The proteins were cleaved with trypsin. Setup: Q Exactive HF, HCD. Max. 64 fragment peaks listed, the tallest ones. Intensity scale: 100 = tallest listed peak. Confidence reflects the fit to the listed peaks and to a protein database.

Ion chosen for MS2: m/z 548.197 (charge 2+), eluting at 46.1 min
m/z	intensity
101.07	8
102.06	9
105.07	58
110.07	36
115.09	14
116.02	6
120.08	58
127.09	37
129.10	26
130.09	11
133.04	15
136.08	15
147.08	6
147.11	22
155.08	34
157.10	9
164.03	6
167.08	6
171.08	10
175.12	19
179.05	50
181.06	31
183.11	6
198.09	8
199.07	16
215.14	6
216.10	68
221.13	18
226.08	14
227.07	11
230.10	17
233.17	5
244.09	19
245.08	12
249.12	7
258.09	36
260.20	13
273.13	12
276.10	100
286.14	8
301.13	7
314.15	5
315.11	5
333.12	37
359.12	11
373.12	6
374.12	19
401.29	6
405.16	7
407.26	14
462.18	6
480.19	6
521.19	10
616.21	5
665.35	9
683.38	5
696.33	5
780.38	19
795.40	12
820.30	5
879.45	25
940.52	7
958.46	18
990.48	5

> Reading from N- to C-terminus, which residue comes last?
Cysteine, i.e. C.

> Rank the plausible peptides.
NEDPC(cam)FGPC(cam) [0.99]

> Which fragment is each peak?
179.05 -> y1 +C(cam), 276.10 -> y2 +P, 333.12 -> y3 +G, 480.19 -> y4 +F, 244.09 -> b2 +NE, 359.12 -> b3 +D, 616.21 -> b5 +PC(cam), 820.30 -> b7 +FG, 258.09 -> y2-18, 315.11 -> y3-18, 462.18 -> y4-18, 226.08 -> b2-18, 227.07 -> b2-17, 216.10 -> a2, 373.12 -> internal-DPC(cam), 405.16 -> internal-PC(cam)F, 102.06 -> E immonium, 120.08 -> F immonium, 133.04 -> C(cam) immonium

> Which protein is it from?
Laminin subunit alpha-2 (LAMA2, P24043), residues 478 to 486.

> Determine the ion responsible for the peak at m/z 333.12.
m/z 333.12 is identified as y3, representing the last 3 residues (GPC), charge 1+.

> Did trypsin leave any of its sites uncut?
None.

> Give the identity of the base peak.
The ion y2 accounts for m/z 276.10: the last 2 residues (PC), charge 1+.